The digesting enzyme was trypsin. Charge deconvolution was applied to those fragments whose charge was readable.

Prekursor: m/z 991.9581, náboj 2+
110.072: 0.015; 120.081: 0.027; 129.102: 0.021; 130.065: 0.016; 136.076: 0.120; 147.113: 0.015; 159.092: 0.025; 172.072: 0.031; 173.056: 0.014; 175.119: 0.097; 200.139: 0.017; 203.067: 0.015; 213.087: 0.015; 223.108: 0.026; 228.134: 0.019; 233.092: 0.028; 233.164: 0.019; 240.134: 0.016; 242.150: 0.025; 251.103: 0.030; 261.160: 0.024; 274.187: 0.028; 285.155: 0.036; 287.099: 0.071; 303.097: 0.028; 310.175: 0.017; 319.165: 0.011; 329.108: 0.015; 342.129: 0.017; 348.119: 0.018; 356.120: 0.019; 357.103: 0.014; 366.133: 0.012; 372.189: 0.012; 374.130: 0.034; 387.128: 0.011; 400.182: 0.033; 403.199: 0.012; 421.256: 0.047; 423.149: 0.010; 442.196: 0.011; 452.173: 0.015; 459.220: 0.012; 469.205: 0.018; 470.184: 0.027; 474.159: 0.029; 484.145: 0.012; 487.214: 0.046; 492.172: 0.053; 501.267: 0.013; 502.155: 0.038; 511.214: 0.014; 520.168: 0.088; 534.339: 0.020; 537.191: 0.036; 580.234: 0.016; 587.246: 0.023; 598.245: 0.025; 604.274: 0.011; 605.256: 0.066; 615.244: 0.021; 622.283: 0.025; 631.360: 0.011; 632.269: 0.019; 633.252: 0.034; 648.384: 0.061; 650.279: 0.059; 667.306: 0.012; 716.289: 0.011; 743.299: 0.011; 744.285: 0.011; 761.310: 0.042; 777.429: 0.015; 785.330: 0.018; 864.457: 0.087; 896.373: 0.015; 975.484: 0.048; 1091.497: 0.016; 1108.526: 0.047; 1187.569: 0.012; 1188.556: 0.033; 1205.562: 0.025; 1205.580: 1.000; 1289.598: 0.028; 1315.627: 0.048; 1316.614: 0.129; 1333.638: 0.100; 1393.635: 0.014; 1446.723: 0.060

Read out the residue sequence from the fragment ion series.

The precursor at m/z 991.9581, charge 2+, has a neutral mass of 1981.902 Da.

y ions: C-terminus first, starting mass water plus a proton (19.018):
y1 175.119: +156.101 = R
y2 274.187: +99.068 = V
y3 421.256: +147.069 = F
y4 534.339: +113.083 = L/I
y5 648.384: +114.045 = N
y6 777.429: +129.045 = E
y7 864.457: +87.028 = S
y9 1108.526: +244.069 = tentatively D + E, or M(+15.99) + P, order unknown
y10 1205.580: +97.054 = P
y11 1333.638: +128.058 = Q
y12 1446.723: +113.085 = L/I
Difference between MH+ and the last y ion: 536.19 = an unresolved gap

b ladder (N-terminus first), start = proton (1.007):
b2 251.103: +250.096 = tentatively S + Y, order unknown
b3 366.133: +115.030 = D
b4 423.149: +57.016 = G
b5 537.191: +114.042 = N
b6 650.279: +113.088 = L/I

So far the sequence reads [gap 250.096]DGNLQP[gap 244.069]SENLFVR, with masses in place of the unread parts. L = Leu or Ile.

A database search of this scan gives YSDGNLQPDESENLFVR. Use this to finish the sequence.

250.096 Da is YS, whose residues add up to 250.095.
244.069 Da is DE, whose residues add up to 244.070.
Total: 1981.902 Da calculated, 1981.902 Da from the precursor.

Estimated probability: 0.99
Assigned peaks: 120.081 is Imm-F | 136.076 is Imm-Y | 172.072 is GN internal | 173.056 is DG internal | 175.119 is y1 | 200.139 is NL-CO internal | 203.067 is SD internal | 213.087 is PD internal | 223.108 is a2 | 228.134 is NL internal | 233.092 is b2-H2O | 233.164 is LF-CO internal | 242.150 is LQ internal | 251.103 is b2 | 261.160 is LF internal | 274.187 is y2 | 285.155 is GNL internal | 287.099 is DGN internal | 342.129 is PDE internal | 348.119 is b3-H2O | 366.133 is b3 | 374.130 is SDGN internal | 400.182 is DGNL internal | 421.256 is y3 | 423.149 is b4 | 520.168 is b5-NH3 | 534.339 is y4 | 537.191 is b5 | 622.283 is a6 | 631.360 is y5-NH3 | 632.269 is b6-H2O | 633.252 is b6-NH3 | 648.384 is y5 | 650.279 is b6 | 761.310 is b7-NH3 | 777.429 is y6 | 864.457 is y7 | 975.484 is y8-H2O | 1091.497 is y9-NH3 | 1108.526 is y9 | 1187.569 is y10-H2O | 1188.556 is y10-NH3 | 1205.580 is y10 | 1315.627 is y11-H2O | 1316.614 is y11-NH3 | 1333.638 is y11 | 1446.723 is y12